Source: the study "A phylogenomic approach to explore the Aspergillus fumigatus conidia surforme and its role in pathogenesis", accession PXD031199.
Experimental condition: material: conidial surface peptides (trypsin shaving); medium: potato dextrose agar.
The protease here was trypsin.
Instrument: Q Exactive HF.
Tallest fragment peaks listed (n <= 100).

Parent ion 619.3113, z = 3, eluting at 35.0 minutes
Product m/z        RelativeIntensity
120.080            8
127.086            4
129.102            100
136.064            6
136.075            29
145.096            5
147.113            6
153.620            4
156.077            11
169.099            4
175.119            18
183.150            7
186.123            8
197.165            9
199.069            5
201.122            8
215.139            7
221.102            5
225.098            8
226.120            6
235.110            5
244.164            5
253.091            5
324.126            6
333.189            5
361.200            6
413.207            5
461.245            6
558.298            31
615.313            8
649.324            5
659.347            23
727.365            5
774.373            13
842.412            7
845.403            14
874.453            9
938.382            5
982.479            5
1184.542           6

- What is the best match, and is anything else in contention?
  KLESTISDHADTPGATGR
Conf.: confident

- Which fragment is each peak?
  y1 (175.119), int. PGA (226.120), y3 (333.189), y5 (461.245), y6 (558.298), y7 (659.347), y8 (774.373), y9 (845.403), b8 (874.453), y10 (982.479), y12 (1184.542)

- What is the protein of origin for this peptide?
  Methylthioribose-1-phosphate isomerase (mri1, A1CY38, Neosartorya fischeri), residues 108 to 125; the same sequence is also encoded elsewhere (other genes: 1).

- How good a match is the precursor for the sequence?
  The calculated m/z equals 619.3097; accordingly, the error equals +2.6 ppm.

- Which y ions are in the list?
  y1, y3, y5, y6, y7, y8, y9, y10 and y12.

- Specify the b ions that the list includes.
  b8.